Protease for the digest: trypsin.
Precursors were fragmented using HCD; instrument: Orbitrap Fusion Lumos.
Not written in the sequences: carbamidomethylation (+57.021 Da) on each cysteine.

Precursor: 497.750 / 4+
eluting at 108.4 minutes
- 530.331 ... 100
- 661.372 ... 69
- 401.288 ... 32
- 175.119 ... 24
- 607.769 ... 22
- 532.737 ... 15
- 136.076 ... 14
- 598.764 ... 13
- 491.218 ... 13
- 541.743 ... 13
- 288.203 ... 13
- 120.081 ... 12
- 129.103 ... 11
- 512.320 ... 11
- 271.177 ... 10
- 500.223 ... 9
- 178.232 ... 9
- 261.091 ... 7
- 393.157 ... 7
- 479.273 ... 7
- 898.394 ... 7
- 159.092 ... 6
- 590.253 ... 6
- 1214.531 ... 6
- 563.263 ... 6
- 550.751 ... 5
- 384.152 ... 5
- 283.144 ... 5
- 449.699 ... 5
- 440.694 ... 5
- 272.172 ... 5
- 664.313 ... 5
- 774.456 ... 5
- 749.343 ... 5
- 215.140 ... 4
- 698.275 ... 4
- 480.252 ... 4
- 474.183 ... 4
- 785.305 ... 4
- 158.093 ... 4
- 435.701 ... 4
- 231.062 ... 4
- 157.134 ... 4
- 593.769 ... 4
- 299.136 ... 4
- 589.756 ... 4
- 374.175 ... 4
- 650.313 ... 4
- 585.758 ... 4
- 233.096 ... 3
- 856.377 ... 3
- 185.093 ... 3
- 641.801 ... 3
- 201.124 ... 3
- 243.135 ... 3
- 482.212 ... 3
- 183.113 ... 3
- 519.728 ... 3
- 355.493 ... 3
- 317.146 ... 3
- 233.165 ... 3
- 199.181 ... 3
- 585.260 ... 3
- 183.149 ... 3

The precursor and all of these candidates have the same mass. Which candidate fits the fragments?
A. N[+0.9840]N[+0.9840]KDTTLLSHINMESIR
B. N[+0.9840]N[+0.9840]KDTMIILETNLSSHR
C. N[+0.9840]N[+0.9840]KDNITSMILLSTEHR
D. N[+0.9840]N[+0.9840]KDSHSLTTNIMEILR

D - N[+0.9840]N[+0.9840]KDSHSLTTNIMEILR.

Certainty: very strong
Identified fragments:
* 530.331 = y4
* 661.372 = y5
* 401.288 = y3
* 175.119 = y1
* 607.769 = b11++
* 598.764 = b11-H2O++
* 491.218 = b9-H2O++
* 541.743 = b10-H2O++
* 288.203 = y2
* 512.320 = y4-H2O
* 271.177 = y2-NH3
* 500.223 = b9++
* 261.091 = internal ME
* 393.157 = b7++
* 898.394 = b8
* 1214.531 = b11
* 550.751 = b10++
* 384.152 = b7-H2O++
* 449.699 = b8++
* 440.694 = b8-H2O++
* 664.313 = b12++
* 774.456 = y6
* 215.140 = internal LT
* 698.275 = b6
* 474.183 = b4
* 785.305 = b7
* 158.093 = y1-NH3
* 231.062 = b2
* 299.136 = internal TTN-H2O
* 374.175 = internal IME
* 233.096 = internal ME-CO
* 201.124 = internal SL
* 243.135 = internal EI
* 183.113 = internal SL-H2O
* 317.146 = internal TTN